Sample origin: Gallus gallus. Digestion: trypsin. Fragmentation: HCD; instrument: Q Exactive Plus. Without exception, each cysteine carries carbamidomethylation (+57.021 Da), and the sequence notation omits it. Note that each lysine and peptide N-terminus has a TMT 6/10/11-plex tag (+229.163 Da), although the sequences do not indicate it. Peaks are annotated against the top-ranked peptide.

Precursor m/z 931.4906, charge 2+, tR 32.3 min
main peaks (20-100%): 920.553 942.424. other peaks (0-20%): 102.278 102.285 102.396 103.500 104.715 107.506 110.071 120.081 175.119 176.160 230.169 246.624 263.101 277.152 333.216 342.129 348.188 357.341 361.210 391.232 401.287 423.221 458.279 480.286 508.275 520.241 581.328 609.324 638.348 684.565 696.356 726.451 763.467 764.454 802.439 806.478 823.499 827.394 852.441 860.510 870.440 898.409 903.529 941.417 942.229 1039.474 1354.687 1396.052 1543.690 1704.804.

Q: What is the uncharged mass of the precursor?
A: Result 1860.967 Da; calc: (m/z − 1.00728) × 2.

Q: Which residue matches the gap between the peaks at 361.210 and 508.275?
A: The residue matching the gap of 147.065 is phenylalanine (F), residue mass 147.068.

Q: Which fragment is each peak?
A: 175.12 -> y1, 401.29 -> y3, 726.45 -> y6, 823.50 -> y7, 920.55 -> y8, 1354.69 -> y12, 361.21 -> b1, 508.28 -> b2, 609.32 -> b3, 696.36 -> b4, 827.39 -> b5, 942.42 -> b6, 1039.47 -> b7, 806.48 -> y7-NH3, 903.53 -> y8-NH3, 333.22 -> a1, 480.29 -> a2, 581.33 -> a3, 391.23 -> int(PPPV), 423.22 -> int(PPVE), 120.08 -> immonium F, 230.17 -> intact tag

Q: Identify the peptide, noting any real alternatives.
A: MFTSMDPPPVELIR
Estimated probability: 99%

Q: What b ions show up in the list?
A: b1, b2, b3, b4, b5, b6 and b7.

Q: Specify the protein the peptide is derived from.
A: Negative elongation factor complex member C/D (NELFCD, Q5ZIQ8), residues 309 to 322.

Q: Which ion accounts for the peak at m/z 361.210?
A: Ion: b1. m/z: 361.210. Corresponds to the first residue (M), charge 1+.

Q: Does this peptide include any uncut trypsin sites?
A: None were missed.